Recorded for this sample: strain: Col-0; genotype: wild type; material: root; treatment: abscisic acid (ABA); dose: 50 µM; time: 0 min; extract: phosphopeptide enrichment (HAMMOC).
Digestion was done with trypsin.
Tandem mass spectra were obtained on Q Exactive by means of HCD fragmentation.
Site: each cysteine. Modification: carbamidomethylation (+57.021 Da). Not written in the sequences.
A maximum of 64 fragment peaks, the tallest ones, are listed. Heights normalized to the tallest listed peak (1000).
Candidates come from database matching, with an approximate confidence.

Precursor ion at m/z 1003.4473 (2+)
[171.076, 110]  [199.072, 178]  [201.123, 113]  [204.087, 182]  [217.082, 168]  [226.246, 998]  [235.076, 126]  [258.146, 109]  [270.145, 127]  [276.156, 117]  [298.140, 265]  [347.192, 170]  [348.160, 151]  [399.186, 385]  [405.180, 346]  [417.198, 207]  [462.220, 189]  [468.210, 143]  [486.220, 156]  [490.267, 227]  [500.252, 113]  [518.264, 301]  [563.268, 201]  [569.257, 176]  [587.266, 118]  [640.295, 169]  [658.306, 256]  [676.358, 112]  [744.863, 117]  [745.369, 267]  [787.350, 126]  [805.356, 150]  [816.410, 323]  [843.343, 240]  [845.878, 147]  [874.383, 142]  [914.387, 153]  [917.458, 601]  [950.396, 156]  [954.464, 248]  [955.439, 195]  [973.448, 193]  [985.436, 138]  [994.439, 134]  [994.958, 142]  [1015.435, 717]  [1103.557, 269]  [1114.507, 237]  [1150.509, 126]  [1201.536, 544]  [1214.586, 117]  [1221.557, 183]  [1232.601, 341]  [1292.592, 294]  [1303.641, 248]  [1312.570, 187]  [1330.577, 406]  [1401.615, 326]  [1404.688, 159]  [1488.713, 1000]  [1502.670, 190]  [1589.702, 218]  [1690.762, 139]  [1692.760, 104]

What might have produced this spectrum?
1. ESVTSTAESVTAS(+79.97)LTDAEK - 99%

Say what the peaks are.
1015.435 y9, 917.458 y9-H3PO4, 1201.536 y11, 1330.577 y12, 399.186 b4-H2O, 1232.601 y12-H3PO4, 1401.615 y13, 816.410 y8-H3PO4, 1103.557 y11-H3PO4, 745.369 y7-H3PO4, 298.140 b3-H2O, 658.306 b7-H2O, 954.464 precursor-H3PO4 2+, 1303.641 y13-H3PO4, 843.343 y7, 1114.507 y10, 1589.702 y15, 417.198 b4, 563.268 y5, 973.448 b10-H2O, 1502.670 y14, 462.220 y4, 1312.570 y12-H2O, 199.072 b2-H2O, 347.192 y3, 217.082 b2, 1404.688 y14-H3PO4, 486.220 b5-H2O, 914.387 y8, 805.356 b8, 845.878 y16 2+, 874.383 b9-H2O, 994.439 precursor-H2O 2+, 787.350 b8-H2O, 587.266 b6-H2O, 276.156 y2, 201.123 internal VT, 676.358 y6, 258.146 y2-H2O

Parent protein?
Expressed protein (At2g30930, O80858), residues 17 to 35 (shared; other genes: 2).

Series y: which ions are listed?
y2, y3, y4, y5, y6, y7, y8, y9, y10, y11, y12, y13, y14, y15 and y16.